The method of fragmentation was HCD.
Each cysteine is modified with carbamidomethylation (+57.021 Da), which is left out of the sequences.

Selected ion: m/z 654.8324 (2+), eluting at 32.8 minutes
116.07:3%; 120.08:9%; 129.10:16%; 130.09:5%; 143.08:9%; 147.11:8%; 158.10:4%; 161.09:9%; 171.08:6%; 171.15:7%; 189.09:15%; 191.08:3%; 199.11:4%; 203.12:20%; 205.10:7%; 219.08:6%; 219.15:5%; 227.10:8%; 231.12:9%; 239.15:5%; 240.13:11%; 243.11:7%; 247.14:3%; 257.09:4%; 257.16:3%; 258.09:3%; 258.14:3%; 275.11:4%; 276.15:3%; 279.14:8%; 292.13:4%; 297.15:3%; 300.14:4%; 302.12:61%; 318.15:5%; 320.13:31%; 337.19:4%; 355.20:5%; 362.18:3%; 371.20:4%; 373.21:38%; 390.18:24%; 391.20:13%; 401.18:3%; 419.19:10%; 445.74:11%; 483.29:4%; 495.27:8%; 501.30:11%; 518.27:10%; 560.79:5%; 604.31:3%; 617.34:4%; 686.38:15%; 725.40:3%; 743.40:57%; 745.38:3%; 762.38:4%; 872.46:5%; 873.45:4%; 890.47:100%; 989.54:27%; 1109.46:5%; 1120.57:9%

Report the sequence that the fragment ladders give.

With a charge of 2+, the precursor at m/z 654.8324 amounts to 1307.650 Da as a neutral molecule.

The y-ion series, read from the C-terminus, with a start of 19.018 (water plus a proton):
y1 147.11: +128.09 = K
y2 276.15: +129.04 = E
y3 373.21: +97.06 = P
y4 501.30: +128.09 = K
y6 686.38: +185.08 = a mass that would fit A + N, or G + Q
y7 743.40: +57.02 = G
y8 890.47: +147.07 = F
y9 989.54: +99.07 = V
y10 1120.57: +131.03 = M
From the last y ion to the whole peptide (MH+): 188.09 = a mass that would fit S + T

The b-ion series, read from the N-terminus, with a start of 1.007 (one proton):
b2 189.09: +188.08 = a mass that would fit S + T
b3 320.13: +131.04 = M
b4 419.19: +99.06 = V

From these steps alone: [gap 188.08]MVFG[gap 185.08]KPEK.

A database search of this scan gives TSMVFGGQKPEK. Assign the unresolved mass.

- TS: calculated 188.080, observed 188.08
- GQ: calculated 185.080, observed 185.08
Its calculated mass is 1307.654 Da, and the precursor gives 1307.650.

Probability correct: 99%
Explained peaks:
* 147.11 = y1
* 276.15 = y2
* 373.21 = y3
* 501.30 = y4
* 686.38 = y6
* 743.40 = y7
* 890.47 = y8
* 445.74 = y8 2+
* 989.54 = y9
* 495.27 = y9 2+
* 1120.57 = y10
* 560.79 = y10 2+
* 604.31 = y11 2+
* 189.09 = b2
* 320.13 = b3
* 419.19 = b4
* 129.10 = y1-H2O
* 130.09 = y1-NH3
* 258.14 = y2-H2O
* 355.20 = y3-H2O
* 483.29 = y4-H2O
* 725.40 = y7-H2O
* 872.46 = y8-H2O
* 873.45 = y8-NH3
* 171.08 = b2-H2O
* 302.12 = b3-H2O
* 401.18 = b4-H2O
* 161.09 = a2
* 292.13 = a3
* 391.20 = a4
* 191.08 = SM-CO internal
* 199.11 = PE-CO internal
* 203.12 = MV-CO internal
* 205.10 = FG internal
* 219.08 = SM internal
* 219.15 = VF-CO internal
* 227.10 = PE internal
* 231.12 = MV internal
* 243.11 = GGQ internal
* 247.14 = VF internal
* 257.16 = QK internal
* 300.14 = SMV-H2O internal
* 318.15 = SMV internal
* 371.20 = GGQK internal
* 390.18 = FGGQ internal
* 120.08 = imm(F)